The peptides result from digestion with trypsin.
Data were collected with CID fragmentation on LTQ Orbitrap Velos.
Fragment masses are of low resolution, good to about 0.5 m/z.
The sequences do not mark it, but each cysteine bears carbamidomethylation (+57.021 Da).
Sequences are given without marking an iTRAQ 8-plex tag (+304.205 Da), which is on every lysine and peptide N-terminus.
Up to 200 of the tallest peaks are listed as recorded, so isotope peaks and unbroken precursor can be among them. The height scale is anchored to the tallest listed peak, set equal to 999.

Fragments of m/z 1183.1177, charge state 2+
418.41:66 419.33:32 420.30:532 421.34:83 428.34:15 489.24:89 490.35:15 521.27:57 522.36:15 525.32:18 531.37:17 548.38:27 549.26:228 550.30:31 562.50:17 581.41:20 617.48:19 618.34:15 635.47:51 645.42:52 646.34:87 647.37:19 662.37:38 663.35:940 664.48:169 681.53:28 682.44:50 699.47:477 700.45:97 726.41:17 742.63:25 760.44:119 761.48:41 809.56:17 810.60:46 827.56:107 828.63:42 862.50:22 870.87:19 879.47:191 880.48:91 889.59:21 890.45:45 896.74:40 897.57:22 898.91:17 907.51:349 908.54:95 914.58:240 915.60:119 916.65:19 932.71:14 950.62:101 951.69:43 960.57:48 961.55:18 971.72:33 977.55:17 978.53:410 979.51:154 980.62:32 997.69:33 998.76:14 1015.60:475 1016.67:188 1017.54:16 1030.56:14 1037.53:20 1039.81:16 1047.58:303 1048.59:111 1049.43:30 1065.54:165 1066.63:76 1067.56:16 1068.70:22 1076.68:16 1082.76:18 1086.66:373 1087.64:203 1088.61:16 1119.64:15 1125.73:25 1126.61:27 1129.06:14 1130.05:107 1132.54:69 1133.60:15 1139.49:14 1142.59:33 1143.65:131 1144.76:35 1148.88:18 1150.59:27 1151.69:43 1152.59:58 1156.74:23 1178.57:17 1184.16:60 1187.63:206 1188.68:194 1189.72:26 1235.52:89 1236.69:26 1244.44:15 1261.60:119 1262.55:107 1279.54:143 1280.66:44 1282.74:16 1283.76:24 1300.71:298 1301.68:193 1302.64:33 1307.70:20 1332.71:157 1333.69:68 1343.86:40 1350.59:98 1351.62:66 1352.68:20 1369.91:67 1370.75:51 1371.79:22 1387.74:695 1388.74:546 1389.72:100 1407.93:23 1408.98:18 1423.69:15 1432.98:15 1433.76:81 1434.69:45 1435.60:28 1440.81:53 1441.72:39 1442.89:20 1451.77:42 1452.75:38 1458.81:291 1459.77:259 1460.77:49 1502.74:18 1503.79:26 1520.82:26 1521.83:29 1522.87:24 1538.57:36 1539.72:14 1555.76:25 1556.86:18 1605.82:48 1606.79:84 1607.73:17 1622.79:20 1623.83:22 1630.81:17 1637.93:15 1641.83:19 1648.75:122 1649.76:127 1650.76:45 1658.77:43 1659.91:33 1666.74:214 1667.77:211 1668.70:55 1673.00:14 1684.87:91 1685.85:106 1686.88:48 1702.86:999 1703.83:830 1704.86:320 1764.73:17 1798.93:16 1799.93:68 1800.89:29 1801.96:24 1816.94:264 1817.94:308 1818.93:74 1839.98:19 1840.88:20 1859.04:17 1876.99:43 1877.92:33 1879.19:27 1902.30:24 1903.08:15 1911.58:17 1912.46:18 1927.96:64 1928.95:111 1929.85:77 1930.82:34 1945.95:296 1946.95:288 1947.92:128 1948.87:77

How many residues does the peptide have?
20 residues in total.

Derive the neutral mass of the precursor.
It comes to 2364.221 Da, via (m/z − 1.00728) × 2.

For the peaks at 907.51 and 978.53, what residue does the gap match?
They sit 71.02 apart, and that matches alanine (A) (residue mass 71.04).

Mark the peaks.
1702.86 -> y17 | 663.35 -> b3 | 1703.83 -> y17 iso1 | 1387.74 -> y14 | 1388.74 -> y14 iso1 | 420.30 -> b1 | 699.47 -> y7 | 1015.60 -> y10 | 978.53 -> b6 | 1086.66 -> y11 | 907.51 -> b5 | 1817.94 -> y18 iso1 | 1047.58 -> b7-H2O | 1300.71 -> y13 | 1945.95 -> y19 | 1458.81 -> y15 | 1946.95 -> y19 iso1 | 1816.94 -> y18 | 1459.77 -> y15 iso1 | 914.58 -> y9 | 549.26 -> b2 | 1666.74 -> b13 | 1667.77 -> b13 iso1 | 1187.63 -> y12 | 1087.64 -> y11 iso1 | 1188.68 -> y12 iso1 | 1301.68 -> y13 iso1 | 879.47 -> a5 | 1016.67 -> y10 iso1 | 664.48 -> b3 iso1 | 1065.54 -> b7 | 1332.71 -> b10-H2O | 979.51 -> b6 iso1 | 1279.54 -> b9 | 1649.76 -> b13-H2O iso1 | 1648.75 -> b13-H2O | 760.44 -> b4 | 1261.60 -> b9-H2O | 915.60 -> y9 iso1 | 1928.95 -> y19-NH3 | 827.56 -> y8 | 1685.85 -> y17-NH3 | 1350.59 -> b10 | 700.45 -> y7 iso1 | 908.54 -> b5 iso1 | 1684.87 -> y17-H2O | 489.24 -> y5 | 646.34 -> b3-NH3 | 421.34 -> b1 iso1 | 1433.76 -> b11-H2O | 1929.85 -> y19-NH3 iso1 | 1066.63 -> b7 iso1 | 1799.93 -> y18-NH3 | 1351.62 -> b10 iso1 | 1927.96 -> y19-H2O | 521.27 -> a2 | 1440.81 -> y15-H2O | 645.42 -> b3-H2O | 682.44 -> y7-NH3 | 960.57 -> b6-H2O | 1605.82 -> y16 | 1686.88 -> y17-NH3 iso1 | 890.45 -> b5-NH3 | 1280.66 -> b9 iso1 | 1876.99 -> b15 | 828.63 -> y8 iso1 | 1451.77 -> b11 | 761.48 -> b4 iso1 | 1452.75 -> b11 iso1 | 1877.92 -> b15 iso1 | 550.30 -> b2 iso1 | 1521.83 -> b12-NH3 | 1800.89 -> y18-NH3 iso1 | 1150.59 -> a8 | 1520.82 -> b12-H2O | 1522.87 -> b12-NH3 iso1 | 1283.76 -> y13-NH3 | 889.59 -> b5-H2O | 647.37 -> b3-NH3 iso1 | 490.35 -> y5 iso1

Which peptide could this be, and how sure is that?
DENPFASLTATSQPIATAAR
Certainty: secure, 99%
Competing matches: -

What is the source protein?
Ubiquitin conjugation factor E4 (Ube4b, A0A8I6GAW9, Rattus norvegicus), residues 218 to 237 (shared; other genes: 1).

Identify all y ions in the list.
y5, y7, y8, y9, y10, y11, y12, y13, y14, y15, y16, y17, y18 and y19.